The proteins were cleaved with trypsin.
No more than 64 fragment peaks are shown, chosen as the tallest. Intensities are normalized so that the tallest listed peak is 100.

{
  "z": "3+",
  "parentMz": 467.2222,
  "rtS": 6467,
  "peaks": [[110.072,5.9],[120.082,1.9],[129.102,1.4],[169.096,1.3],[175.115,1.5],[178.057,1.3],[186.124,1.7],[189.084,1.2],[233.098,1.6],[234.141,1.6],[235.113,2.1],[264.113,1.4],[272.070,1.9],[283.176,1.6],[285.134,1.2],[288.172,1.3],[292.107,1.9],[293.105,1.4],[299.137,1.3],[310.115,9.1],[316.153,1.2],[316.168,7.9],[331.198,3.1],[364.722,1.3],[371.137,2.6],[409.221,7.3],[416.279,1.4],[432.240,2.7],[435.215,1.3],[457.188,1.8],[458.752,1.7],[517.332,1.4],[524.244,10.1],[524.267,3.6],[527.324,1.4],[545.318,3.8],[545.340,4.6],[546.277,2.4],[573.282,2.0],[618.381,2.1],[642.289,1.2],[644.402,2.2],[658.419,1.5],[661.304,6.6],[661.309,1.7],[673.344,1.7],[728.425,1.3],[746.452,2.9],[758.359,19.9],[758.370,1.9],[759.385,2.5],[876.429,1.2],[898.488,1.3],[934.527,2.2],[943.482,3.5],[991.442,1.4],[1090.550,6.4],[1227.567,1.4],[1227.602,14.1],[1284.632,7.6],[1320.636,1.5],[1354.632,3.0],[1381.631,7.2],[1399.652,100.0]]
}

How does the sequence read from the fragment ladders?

Given a precursor m/z of 467.2222 and a charge of 3+, the neutral mass equals 1398.645 Da.

y ladder, read from the C-terminal end, beginning with water plus a proton (19.018):
y? 409.221: +390.203 = residues left unassigned
y? 524.244: +115.023 = D
y? 661.304: +137.060 = H
y? 758.359: +97.055 = P
y? 943.482: +185.123 = K(+57.02)
y? 1090.550: +147.068 = F
y? 1227.602: +137.052 = H
y? 1284.632: +57.030 = G
From the last y ion to the intact peptide (MH+): 115.02 = D

b series read N-terminus first; origin at a proton (1.007):
b? 310.115: +309.108 = residues left unassigned
b? 457.188: +147.073 = F
b? 642.289: +185.101 = K(+57.02)
b? 991.442: +349.153 = tentatively W + Y, order unknown
Delta (MH+ - H2O - last b): 390.20 = residues left unassigned

From these steps alone: DGHFK(cam)PHD(390.203 Da).

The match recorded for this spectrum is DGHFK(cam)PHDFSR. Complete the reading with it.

FSR weighs 390.202, for the gap of 390.203.
Its calculated mass is 1398.643 Da, and the precursor gives 1398.645.

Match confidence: high
Matched peaks:
409.22  y3
524.24  y4
661.30  y5
758.36  y6
943.48  y7
1090.55  y8
1227.60  y9
1284.63  y10
310.12  b3
457.19  b4
642.29  b5
991.44  b8
292.11  b3-H2O
1399.65  prec
110.07  imm H
120.08  imm F